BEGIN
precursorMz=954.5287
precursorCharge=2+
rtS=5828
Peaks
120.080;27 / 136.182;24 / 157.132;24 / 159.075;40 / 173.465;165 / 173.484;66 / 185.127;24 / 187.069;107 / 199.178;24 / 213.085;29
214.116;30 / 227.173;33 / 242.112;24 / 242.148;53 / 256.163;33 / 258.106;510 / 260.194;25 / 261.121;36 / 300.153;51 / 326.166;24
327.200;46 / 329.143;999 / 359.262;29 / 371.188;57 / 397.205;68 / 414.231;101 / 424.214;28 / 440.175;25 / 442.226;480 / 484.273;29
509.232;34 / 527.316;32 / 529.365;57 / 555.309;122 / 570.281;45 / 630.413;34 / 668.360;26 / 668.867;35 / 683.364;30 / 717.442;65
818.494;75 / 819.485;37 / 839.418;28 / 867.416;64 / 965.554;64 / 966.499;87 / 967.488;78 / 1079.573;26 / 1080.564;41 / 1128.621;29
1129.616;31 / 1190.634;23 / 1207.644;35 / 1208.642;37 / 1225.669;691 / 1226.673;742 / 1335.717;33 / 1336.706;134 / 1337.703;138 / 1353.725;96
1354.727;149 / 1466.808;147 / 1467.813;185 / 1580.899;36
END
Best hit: DAAAILQPYFTSTGLVIK
Match confidence: very strong, 99%
PTMs: none | Chemical formula: C89H142N20O26 | Monoisotopic mass: 1907.0404 Da | Precursor mass error: +1.3 ppm | Explained intensity: 84% | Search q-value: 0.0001 | From protein: Cytoplasmic dynein 1 heavy chain 1 (ROHU_035598, A0A498LJD8) | Taxon: Labeo rohita
Peak identities: immonium F = 120.08 | int(AI-CO) = 157.13 | a2+ = 159.08 | int(AI) = 185.13 | b2+ = 187.07 | int(IL-CO) = 199.18 | int(AAA) = 214.12 | int(IL) = 227.17 | int(LQ) = 242.15 | int(AAI) = 256.16 | b3+ = 258.11 | y2+ = 260.19 | int(PY) = 261.12 | int(AAAI) = 327.20 | b4+ = 329.14 | y3+ = 359.26 | a5+ = 414.23 | b5-H2O+ = 424.21 | b5+ = 442.23 | int(PYFT) = 509.23 | a6+ = 527.32 | y5+ = 529.37 | b6+ = 555.31 | y6+ = 630.41 | y12-H2O++ = 668.36 | y12-H2O++ isotope = 668.87 | b7+ = 683.36 | y7+ = 717.44 | y8+ = 818.49 | y9+ = 965.55 | y10+ = 1128.62 | y10+ isotope = 1129.62 | y11-NH3+ = 1208.64 | y11+ = 1225.67 | y11+ isotope = 1226.67 | y12-H2O+ = 1335.72 | y12-NH3+ = 1336.71 | y12-NH3+ isotope = 1337.70 | y12+ = 1353.73 | y12+ isotope = 1354.73 | y13+ = 1466.81 | y13+ isotope = 1467.81

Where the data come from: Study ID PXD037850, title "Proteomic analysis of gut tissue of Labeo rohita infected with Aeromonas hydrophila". This one is from Labeo rohita. The sample: material: intestine tissue; treatment: vehicle (PBS injection); time: 48 hours post infection. Digest: trypsin. Acquired on Orbitrap Fusion with HCD.